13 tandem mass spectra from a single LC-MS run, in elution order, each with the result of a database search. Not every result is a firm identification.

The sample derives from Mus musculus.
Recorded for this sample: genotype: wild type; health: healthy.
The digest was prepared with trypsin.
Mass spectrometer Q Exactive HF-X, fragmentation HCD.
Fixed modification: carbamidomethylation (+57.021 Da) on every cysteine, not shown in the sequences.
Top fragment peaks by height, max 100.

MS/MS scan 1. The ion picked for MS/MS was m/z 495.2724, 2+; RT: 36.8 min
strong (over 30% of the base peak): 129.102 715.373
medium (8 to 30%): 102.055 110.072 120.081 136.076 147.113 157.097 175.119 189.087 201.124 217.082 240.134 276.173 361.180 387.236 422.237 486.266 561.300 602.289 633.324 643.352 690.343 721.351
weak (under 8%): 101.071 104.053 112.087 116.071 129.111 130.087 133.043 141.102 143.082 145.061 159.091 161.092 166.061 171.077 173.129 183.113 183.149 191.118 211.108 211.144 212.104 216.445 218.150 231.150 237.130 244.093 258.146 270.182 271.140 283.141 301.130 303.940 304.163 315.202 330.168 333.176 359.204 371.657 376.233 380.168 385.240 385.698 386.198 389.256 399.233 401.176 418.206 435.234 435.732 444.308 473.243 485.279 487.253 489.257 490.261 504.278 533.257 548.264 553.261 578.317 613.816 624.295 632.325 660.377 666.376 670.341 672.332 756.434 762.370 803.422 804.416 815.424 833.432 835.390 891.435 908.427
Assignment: TDIRLSER
Conf.: 0.55
Alternative assignments: TIDRLSER (0.20)
The order of two neighbouring residues is in doubt.
Annotated peaks for the first candidate:
* 102.055 = immonium E
* 112.087 = immonium R-NH3
* 175.119 = y1
* 189.087 = a2
* 217.082 = b2
* 304.163 = y2
* 330.168 = b3
* 387.236 = y6^2+
* 486.266 = b4
* 487.253 = y4-NH3
* 504.278 = y4
* 643.352 = y5-NH3
* 660.377 = y5
* 756.434 = y6-NH3
* 815.424 = b7
Probable second peptide in the scan: GRKPSASLEATVDR (3+, m/z 496.27): y4 490.261, y5 561.300, y6 690.343, y7 803.422

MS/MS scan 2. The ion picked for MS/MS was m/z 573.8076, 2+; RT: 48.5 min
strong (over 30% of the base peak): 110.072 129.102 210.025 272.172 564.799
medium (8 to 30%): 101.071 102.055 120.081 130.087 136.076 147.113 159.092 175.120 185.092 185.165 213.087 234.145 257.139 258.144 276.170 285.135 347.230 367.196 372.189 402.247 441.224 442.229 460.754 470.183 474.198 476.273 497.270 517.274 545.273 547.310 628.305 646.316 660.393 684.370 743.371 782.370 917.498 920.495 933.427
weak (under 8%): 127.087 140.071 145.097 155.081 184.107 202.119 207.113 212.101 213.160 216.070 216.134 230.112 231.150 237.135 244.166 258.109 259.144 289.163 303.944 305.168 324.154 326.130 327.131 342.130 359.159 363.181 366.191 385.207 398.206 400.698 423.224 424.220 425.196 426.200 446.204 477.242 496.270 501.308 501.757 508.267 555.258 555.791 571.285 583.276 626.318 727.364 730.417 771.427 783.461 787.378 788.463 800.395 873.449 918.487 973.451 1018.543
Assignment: QTEQLAELSK
Conf.: 0.90
Alternative assignments: none in contention
Chemical formula: C48H83N13O19 | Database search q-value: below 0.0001 | Residues whose order the peaks leave open: none
Annotated peaks:
* 101.071 = a1
* 102.055 = immonium E
* 129.102 = y1-H2O
* 130.087 = y1-NH3
* 147.113 = y1
* 202.119 = a2
* 212.101 = b2-H2O
* 213.087 = b2-NH3
* 216.134 = y2-H2O
* 230.112 = b2
* 234.145 = y2
* 342.130 = b3-NH3
* 347.230 = y3
* 359.159 = b3
* 442.229 = internal EQLA
* 470.183 = b4-NH3
* 476.273 = y4
* 547.310 = y5
* 564.799 = parent-H2O^2+
* 583.276 = b5-NH3
* 660.393 = y6
* 771.427 = y7-NH3
* 782.370 = b7-H2O
* 788.463 = y7
* 917.498 = y8
* 1018.543 = y9
Probable second peptide in the scan: KVHVIFNYK (2+, m/z 574.33): y3 424.220, y4 571.285, y5 684.370, y7 920.495

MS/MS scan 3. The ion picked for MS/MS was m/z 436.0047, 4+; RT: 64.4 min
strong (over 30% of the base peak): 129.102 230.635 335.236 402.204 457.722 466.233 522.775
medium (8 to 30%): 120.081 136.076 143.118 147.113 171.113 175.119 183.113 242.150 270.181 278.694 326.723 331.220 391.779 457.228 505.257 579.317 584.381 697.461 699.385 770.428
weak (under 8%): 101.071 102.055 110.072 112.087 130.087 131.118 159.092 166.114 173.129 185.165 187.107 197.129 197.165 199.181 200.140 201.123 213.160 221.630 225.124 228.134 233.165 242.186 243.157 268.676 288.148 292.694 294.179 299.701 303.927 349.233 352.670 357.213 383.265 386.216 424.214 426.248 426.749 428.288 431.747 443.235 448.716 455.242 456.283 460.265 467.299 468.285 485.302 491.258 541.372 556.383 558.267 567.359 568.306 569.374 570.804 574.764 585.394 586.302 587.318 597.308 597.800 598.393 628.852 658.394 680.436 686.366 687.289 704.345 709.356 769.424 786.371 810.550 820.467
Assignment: IAMDFPGAKIIVPQLK
Conf.: 0.75
Alternative assignments: none in contention
Annotated peaks:
* 101.071 = immonium Q
* 120.081 = immonium F
* 129.102 = y1-H2O
* 130.087 = y1-NH3
* 147.113 = y1
* 242.186 = y2-H2O
* 243.157 = y4^2+
* 292.694 = y5^2+
* 349.233 = y6^2+
* 431.747 = parent-NH3^4+
* 457.228 = b9-H2O^2+
* 457.722 = b9-NH3^2+
* 466.233 = b9^2+
* 467.299 = y4-H2O
* 468.285 = y4-NH3
* 485.302 = y4
* 522.775 = b10^2+
* 567.359 = y5-NH3
* 570.804 = b11-NH3^2+
* 579.317 = b11^2+
* 584.381 = y5
* 628.852 = b12^2+
* 680.436 = y6-NH3
* 697.461 = y6
* 770.428 = y14-NH3^2+
* 810.550 = y7

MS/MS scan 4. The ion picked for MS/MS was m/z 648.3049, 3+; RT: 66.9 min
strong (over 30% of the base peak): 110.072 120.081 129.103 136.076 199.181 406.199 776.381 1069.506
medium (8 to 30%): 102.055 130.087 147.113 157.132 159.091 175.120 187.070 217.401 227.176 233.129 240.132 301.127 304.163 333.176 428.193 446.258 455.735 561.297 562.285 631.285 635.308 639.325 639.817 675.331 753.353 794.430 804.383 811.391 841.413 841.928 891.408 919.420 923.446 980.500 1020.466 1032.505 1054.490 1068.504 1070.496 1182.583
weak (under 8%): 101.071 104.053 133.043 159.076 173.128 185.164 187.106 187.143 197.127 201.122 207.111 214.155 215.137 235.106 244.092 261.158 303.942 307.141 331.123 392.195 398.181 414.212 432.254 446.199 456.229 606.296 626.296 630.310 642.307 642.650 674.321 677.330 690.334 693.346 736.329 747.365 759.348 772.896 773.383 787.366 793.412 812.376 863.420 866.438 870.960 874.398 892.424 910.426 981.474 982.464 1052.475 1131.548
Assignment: KVFGEESNEFTNDLGEK
Conf.: 0.98
Alternative assignments: none in contention
Chemical formula: C84H127N21O32 | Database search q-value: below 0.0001 | Residues whose order the peaks leave open: K1-G4, S7-N8, N12-D13, G15-E16
Annotated peaks:
* 102.055 = immonium E
* 120.081 = immonium F
* 129.103 = y1-H2O
* 130.087 = y1-NH3
* 147.113 = y1
* 304.163 = internal VFG
* 331.123 = internal ESN
* 333.176 = y3
* 432.254 = b4
* 446.258 = y4
* 561.297 = b5
* 642.307 = parent-H2O^3+
* 675.331 = y6
* 690.334 = b6
* 759.348 = y7-NH3
* 776.381 = y7
* 863.420 = a8
* 874.398 = b8-NH3
* 891.408 = b8
* 923.446 = y8
* 1020.466 = b9
* 1052.475 = y9

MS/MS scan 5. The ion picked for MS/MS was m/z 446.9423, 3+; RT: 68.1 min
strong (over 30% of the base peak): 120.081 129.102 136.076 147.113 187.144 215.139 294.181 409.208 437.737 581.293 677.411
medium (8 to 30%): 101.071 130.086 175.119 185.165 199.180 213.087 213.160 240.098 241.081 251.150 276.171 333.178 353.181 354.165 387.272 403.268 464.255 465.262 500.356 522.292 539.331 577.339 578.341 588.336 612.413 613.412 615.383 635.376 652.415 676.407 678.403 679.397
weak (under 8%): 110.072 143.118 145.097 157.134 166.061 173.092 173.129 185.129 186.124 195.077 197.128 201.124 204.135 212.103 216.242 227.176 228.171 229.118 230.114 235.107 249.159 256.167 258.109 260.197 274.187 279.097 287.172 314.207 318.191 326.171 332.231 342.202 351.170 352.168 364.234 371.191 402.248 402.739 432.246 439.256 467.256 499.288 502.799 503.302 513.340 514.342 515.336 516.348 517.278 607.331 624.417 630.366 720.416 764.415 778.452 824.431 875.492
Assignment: TLRPALVGVVKDA
Conf.: 0.98
Alternative assignments: none in contention
Chemical formula: C60H107N17O17 | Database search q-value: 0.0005 | Residues whose order the peaks leave open: T1-L2, P4-A5, G8-V9, K11-A13
Annotated peaks:
* 186.124 = b3^2+
* 187.144 = a2
* 197.128 = b2-H2O
* 215.139 = b2
* 333.178 = y3
* 432.246 = y4
* 539.331 = b5
* 588.336 = y6
* 624.417 = a6
* 652.415 = b6
Probable second peptide in the scan: IHLTPDFLAGKK (3+, m/z 447.27): y1 147.113, b2 251.150, y3 332.231, b3 364.234, y4 403.268, y5 516.348, y7 778.452, b7 824.431

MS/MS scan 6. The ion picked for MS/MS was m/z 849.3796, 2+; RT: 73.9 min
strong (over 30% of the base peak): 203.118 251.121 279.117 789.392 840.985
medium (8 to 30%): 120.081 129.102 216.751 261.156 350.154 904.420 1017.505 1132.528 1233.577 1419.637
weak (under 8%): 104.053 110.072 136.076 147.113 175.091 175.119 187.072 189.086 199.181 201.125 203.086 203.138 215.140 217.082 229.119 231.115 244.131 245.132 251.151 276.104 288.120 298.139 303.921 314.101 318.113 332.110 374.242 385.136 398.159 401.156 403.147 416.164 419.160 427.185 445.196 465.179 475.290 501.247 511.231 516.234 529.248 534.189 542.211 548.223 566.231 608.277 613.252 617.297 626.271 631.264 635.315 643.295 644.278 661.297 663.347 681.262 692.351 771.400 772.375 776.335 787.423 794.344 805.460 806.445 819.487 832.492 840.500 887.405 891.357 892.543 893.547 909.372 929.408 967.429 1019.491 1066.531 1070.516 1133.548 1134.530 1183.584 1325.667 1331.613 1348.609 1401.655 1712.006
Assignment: FMADTDLDPGCTLNK
Conf.: 0.99
Alternative assignments: none in contention
Chemical formula: C71H112N18O26S2 | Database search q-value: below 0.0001 | Residues whose order the peaks leave open: F1-M2
Annotated peaks:
* 104.053 = immonium M
* 120.081 = immonium F
* 129.102 = y1-H2O
* 147.113 = y1
* 175.091 = internal MA-CO
* 187.072 = internal AD
* 189.086 = internal DT-CO
* 201.125 = internal DL-CO
* 203.086 = internal MA
* 215.140 = internal TL
* 217.082 = internal DT
* 229.119 = internal DL
* 244.131 = y2-NH3
* 251.121 = a2
* 261.156 = y2
* 279.117 = b2
* 288.120 = internal ADT
* 314.101 = internal DTD-H2O
* 318.113 = internal MAD
* 332.110 = internal DTD
* 350.154 = b3
* 374.242 = y3
* 403.147 = internal ADTD
* 416.164 = internal PGCT
* 419.160 = internal MADT
* 445.196 = internal DTDL
* 465.179 = b4
* 475.290 = y4
* 529.248 = internal PGCTL
* 548.223 = b5-H2O
* 566.231 = b5
* 608.277 = y11-H2O^2+
* 617.297 = y11^2+
* 635.315 = y5
* 681.262 = b6
* 692.351 = y6
* 772.375 = y7-NH3
* 776.335 = b7-H2O
* 789.392 = y7
* 794.344 = b7
* 887.405 = y8-NH3
* 891.357 = b8-H2O
* 904.420 = y8
* 909.372 = b8
* 1017.505 = y9
* 1132.528 = y10
* 1233.577 = y11
* 1348.609 = y12
* 1401.655 = y13-H2O
* 1419.637 = y13

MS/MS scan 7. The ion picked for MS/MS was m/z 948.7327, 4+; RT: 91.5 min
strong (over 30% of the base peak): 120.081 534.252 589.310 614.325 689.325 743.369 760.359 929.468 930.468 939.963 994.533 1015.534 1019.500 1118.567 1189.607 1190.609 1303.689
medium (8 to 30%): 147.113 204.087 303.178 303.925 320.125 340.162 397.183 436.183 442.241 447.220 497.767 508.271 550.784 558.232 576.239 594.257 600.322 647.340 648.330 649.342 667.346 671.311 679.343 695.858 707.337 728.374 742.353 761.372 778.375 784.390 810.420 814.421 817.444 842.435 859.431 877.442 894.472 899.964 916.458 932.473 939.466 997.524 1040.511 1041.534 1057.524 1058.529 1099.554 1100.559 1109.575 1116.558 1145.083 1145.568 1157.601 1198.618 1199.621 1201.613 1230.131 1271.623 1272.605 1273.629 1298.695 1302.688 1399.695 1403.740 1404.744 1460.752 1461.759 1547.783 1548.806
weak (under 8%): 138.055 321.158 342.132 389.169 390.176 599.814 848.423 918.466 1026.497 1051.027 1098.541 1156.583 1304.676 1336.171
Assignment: GDFFPPERPQQLPHGLGGIGMGLGPGGQPIDANHLSK
Conf.: 0.90
Alternative assignments: none in contention
Chemical formula: C169H259N49O49S | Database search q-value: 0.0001 | Residues whose order the peaks leave open: G1-F3, F4-L12, P13-G20, P25-Q28, P29-I30, D31-S36
Annotated peaks:
* 120.081 = immonium F
* 147.113 = y1
* 320.125 = b3
* 497.767 = y9^2+
* 667.346 = y13^2+
* 695.858 = y14^2+
* 784.390 = y7
* 899.964 = b16-H2O^2+
* 994.533 = y9
* 1051.027 = b20^2+
* 1116.558 = b21^2+
* 1145.083 = b22^2+
* 1190.609 = y25^2+
* 1201.613 = b23^2+
* 1230.131 = b24^2+
* 1302.688 = y27-NH3^2+
* 1399.695 = b28^2+

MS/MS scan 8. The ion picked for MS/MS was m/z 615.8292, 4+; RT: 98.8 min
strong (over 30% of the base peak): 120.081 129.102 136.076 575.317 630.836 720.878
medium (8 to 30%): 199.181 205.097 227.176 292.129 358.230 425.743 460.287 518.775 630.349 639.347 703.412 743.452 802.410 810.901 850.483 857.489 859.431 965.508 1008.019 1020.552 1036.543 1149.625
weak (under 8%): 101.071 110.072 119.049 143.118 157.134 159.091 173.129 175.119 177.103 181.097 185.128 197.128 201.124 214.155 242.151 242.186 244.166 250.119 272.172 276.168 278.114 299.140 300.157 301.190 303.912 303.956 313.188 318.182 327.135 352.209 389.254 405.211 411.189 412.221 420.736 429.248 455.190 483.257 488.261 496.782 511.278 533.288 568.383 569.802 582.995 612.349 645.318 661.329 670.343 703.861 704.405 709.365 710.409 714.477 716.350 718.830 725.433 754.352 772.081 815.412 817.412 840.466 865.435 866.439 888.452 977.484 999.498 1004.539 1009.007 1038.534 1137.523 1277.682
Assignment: FGIKPSINYYQLADFKDALTR
Conf.: 0.99
Alternative assignments: none in contention
Chemical formula: C115H174N28O32 | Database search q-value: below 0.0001 | Residues whose order the peaks leave open: F1-G2, S6-I7
Annotated peaks:
* 101.071 = immonium Q
* 120.081 = immonium F
* 136.076 = immonium Y
* 157.134 = internal LA-CO
* 173.129 = internal SI-CO
* 175.119 = y1
* 177.103 = a2
* 185.128 = internal LA
* 201.124 = internal SI
* 205.097 = b2
* 214.155 = internal QL-CO
* 242.151 = internal QL
* 242.186 = internal IK
* 250.119 = internal NY-CO
* 272.172 = b5^2+
* 276.168 = y2
* 278.114 = internal NY
* 292.129 = internal YQ
* 299.140 = internal YY-CO
* 300.157 = internal LAD
* 313.188 = internal KPS
* 318.182 = b3
* 327.135 = internal YY
* 352.209 = y6^2+
* 389.254 = y3
* 405.211 = internal YQL
* 412.221 = internal PSIN
* 420.736 = b8-NH3^2+
* 425.743 = y7^2+
* 429.248 = b8^2+
* 455.190 = internal YYQ
* 460.287 = y4
* 483.257 = y8^2+
* 518.775 = y9^2+
* 575.317 = y5
* 612.349 = b6-H2O
* 630.836 = y11-NH3^2+
* 639.347 = y11^2+
* 703.412 = y6
* 720.878 = y12^2+
* 725.433 = b7-H2O
* 743.452 = b7
* 802.410 = y13^2+
* 840.466 = b8-NH3
* 850.483 = y7
* 857.489 = b8
* 859.431 = y14^2+
* 965.508 = y8
* 999.498 = y17-NH3^2+
* 1008.019 = y17^2+
* 1020.552 = b9
* 1036.543 = y9
* 1149.625 = y10
* 1277.682 = y11

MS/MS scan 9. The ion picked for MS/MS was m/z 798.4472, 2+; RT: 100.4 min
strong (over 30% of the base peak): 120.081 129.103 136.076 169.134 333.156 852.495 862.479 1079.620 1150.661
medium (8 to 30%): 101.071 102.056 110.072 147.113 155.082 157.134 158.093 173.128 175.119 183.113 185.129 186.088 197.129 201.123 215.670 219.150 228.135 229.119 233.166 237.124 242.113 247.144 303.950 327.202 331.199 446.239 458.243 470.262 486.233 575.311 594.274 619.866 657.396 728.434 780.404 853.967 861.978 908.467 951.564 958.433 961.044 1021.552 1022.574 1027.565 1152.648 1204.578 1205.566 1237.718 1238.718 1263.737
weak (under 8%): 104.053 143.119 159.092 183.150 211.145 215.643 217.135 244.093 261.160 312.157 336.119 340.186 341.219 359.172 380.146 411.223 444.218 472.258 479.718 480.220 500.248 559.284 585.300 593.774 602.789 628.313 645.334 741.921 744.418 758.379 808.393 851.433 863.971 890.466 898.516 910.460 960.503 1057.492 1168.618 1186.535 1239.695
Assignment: NAFLAGAVPVVLGPDR
Conf.: 0.99
Alternative assignments: none in contention
Chemical formula: C73H118N20O20 | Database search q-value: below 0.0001 | Residues whose order the peaks leave open: N1-A2, G6-A7, P9-L12, G13-D15
Annotated peaks:
* 120.081 = immonium F
* 158.093 = a2
* 175.119 = y1
* 186.088 = b2
* 228.135 = internal GAV
* 333.156 = b3
* 444.218 = y4
* 446.239 = b4
* 500.248 = b5-NH3
* 628.313 = b7-NH3
* 645.334 = b7
* 852.495 = y8
* 951.564 = y9
* 1022.574 = b11-NH3
* 1079.620 = y11
* 1150.661 = y12
* 1263.737 = y13
Probable second peptide in the scan: FVPREEGPYEVEVTYDGVPVPGSPFPLEAVAPTKPSK (5+, m/z 797.81): y1 147.113, b2 247.144, y3 331.199, y6 657.396, y7 728.434, b6 758.379, y12 1237.718

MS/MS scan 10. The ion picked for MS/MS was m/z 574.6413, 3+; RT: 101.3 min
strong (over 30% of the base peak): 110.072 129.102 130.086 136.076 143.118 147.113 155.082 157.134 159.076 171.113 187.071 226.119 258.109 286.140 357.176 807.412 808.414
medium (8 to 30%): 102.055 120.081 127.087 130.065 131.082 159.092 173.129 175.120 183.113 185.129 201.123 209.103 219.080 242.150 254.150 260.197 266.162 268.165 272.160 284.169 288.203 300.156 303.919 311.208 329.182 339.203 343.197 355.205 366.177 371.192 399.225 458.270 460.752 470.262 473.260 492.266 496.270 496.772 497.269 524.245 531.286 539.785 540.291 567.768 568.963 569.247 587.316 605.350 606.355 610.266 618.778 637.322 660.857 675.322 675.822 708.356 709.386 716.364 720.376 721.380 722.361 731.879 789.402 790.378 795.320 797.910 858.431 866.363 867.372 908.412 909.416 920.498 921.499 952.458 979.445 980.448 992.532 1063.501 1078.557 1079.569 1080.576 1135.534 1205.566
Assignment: KMWDYFHEVLLIK
Conf.: 0.99
Alternative assignments: none in contention
Chemical formula: C84H124N18O19S | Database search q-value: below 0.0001 | Residues whose order the peaks leave open: K1-E8
Annotated peaks:
* 102.055 = immonium E
* 110.072 = immonium H
* 120.081 = immonium F
* 129.102 = y1-H2O
* 130.086 = y1-NH3
* 136.076 = immonium Y
* 147.113 = y1
* 159.092 = immonium W
* 260.197 = y2
* 568.963 = parent-NH3^3+
* 569.247 = b8^2+
* 610.266 = b9-NH3^2+
* 618.778 = b9^2+
* 675.322 = b10^2+
* 675.822 = b10^2+ M+1

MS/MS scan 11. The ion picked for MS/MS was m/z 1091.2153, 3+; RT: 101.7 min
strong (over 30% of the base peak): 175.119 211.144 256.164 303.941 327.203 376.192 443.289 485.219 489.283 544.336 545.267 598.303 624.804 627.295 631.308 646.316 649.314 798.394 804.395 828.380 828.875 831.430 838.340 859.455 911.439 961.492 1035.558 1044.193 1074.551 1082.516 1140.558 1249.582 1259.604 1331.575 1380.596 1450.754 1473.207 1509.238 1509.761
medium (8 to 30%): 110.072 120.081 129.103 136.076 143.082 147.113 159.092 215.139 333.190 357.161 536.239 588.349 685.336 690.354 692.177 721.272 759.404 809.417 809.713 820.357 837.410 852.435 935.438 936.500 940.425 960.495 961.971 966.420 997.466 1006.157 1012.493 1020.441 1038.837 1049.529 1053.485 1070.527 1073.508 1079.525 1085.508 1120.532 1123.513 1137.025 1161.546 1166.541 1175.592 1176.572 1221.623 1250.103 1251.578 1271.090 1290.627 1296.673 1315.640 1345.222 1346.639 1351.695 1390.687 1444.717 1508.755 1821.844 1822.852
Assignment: AALAGGTTMIIDHVVPEPESSLTEAYEKWR
Conf.: 0.90
Alternative assignments: none in contention
Chemical formula: C145H227N37O47S | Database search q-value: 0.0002 | Residues whose order the peaks leave open: G6-V14, P16-E17, P18-E19, T23-E24, A25-W29
Annotated peaks:
* 110.072 = immonium H
* 136.076 = immonium Y
* 143.082 = b2
* 159.092 = immonium W
* 175.119 = y1
* 256.164 = b3
* 327.203 = b4
* 598.303 = y9^2+
* 685.336 = y11^2+
* 798.394 = y13^2+
* 852.435 = y6
* 911.439 = y15^2+
* 1006.157 = y27^3+
* 1070.527 = y18-NH3^2+
* 1082.516 = y8
* 1351.695 = b14
* 1444.717 = y25^2+
* 1450.754 = b15
* 1473.207 = y26^2+
* 1508.755 = y27^2+
* 1821.844 = y15
* 1822.852 = y15 M+1

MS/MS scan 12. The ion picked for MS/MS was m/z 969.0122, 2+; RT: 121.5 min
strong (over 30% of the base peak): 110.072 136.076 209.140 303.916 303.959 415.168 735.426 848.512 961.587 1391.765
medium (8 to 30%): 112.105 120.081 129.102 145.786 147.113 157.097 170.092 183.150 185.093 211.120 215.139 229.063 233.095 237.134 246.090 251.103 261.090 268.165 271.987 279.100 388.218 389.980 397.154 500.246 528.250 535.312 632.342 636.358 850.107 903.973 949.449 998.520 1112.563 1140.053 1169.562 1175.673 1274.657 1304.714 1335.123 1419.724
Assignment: EMATISEDVIIVTSSLTK
Conf.: 0.99
Alternative assignments: none in contention
Chemical formula: C83H145N19O31S | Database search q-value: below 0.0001 | Residues whose order the peaks leave open: E1-M2, A3-I5, D8-V9, S14-T17
Annotated peaks:
* 129.102 = y1-H2O
* 147.113 = y1
* 233.095 = a2
* 261.090 = b2
* 415.168 = b4-H2O
* 528.250 = b5-H2O
* 535.312 = y5
* 636.358 = y6
* 735.426 = y7
* 848.512 = y8
* 961.587 = y9
* 1175.673 = y11
* 1304.714 = y12
* 1391.765 = y13

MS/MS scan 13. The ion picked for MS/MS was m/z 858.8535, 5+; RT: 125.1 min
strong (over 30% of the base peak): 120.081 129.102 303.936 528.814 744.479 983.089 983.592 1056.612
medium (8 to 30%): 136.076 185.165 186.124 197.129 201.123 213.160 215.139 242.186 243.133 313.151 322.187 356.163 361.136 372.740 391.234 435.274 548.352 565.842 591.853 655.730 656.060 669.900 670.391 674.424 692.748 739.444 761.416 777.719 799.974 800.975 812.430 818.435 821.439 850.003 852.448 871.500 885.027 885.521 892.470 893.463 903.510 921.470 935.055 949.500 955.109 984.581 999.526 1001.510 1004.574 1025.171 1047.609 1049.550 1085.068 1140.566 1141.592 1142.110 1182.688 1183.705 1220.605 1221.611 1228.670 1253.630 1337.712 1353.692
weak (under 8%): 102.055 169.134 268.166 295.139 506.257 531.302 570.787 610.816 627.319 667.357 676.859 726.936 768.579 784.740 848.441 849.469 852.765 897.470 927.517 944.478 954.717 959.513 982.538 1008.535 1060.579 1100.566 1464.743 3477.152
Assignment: LKPEGLHQLLAGFEDKSAYALCTFALSTGDPSQPVLLFR
Conf.: 0.90
Alternative assignments: none in contention
Chemical formula: C196H305N49O57S | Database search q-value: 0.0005 | Residues whose order the peaks leave open: L1-K2, P3-Q8, L9-Y19, A25-T28, G29-D30, P31-Q33, P34-V35, F38-R39
Annotated peaks:
* 102.055 = immonium E
* 120.081 = immonium F
* 136.076 = immonium Y
* 242.186 = b2
* 295.139 = internal PSQ-H2O
* 313.151 = internal PSQ
* 322.187 = y2
* 361.136 = internal STGD
* 372.740 = y6^2+
* 435.274 = y3
* 528.814 = y9^2+
* 548.352 = y4
* 591.853 = b11-H2O^2+
* 744.479 = y6
* 761.416 = b21^3+
* 848.441 = b23^3+
* 897.470 = b24^3+
* 903.510 = b8
* 959.513 = b18-NH3^2+
* 1049.550 = b19^2+
* 1056.612 = y9
* 1085.068 = b20^2+
* 1141.592 = b21^2+
* 1182.688 = b11-H2O
* 1183.705 = b11-NH3
* 1221.611 = b22^2+
* 1228.670 = y11